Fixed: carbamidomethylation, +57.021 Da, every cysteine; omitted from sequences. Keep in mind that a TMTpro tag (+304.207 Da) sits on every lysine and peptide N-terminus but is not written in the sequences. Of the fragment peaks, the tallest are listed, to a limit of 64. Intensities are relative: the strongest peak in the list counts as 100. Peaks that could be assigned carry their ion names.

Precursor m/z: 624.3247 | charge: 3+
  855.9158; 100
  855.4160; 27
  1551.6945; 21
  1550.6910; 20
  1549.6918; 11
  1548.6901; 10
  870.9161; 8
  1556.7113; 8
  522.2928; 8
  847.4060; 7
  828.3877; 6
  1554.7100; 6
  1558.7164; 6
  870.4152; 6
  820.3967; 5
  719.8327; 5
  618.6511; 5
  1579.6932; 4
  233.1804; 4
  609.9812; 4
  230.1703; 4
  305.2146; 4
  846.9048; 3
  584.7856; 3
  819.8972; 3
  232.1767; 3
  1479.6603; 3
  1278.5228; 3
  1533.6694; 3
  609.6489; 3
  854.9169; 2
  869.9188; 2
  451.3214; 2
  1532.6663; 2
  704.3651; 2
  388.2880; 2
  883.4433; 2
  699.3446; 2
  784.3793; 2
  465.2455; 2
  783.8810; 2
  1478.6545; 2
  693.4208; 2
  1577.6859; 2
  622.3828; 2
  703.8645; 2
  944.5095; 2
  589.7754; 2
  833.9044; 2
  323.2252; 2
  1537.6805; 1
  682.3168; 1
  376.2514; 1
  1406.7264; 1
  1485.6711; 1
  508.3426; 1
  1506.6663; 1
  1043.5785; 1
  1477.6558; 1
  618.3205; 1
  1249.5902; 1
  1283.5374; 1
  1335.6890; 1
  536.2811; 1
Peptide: unknown

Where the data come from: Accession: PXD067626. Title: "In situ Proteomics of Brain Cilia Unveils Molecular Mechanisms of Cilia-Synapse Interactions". Taxonomy: Mus musculus. For digestion, trypsin was used. Ions fragmented via HCD.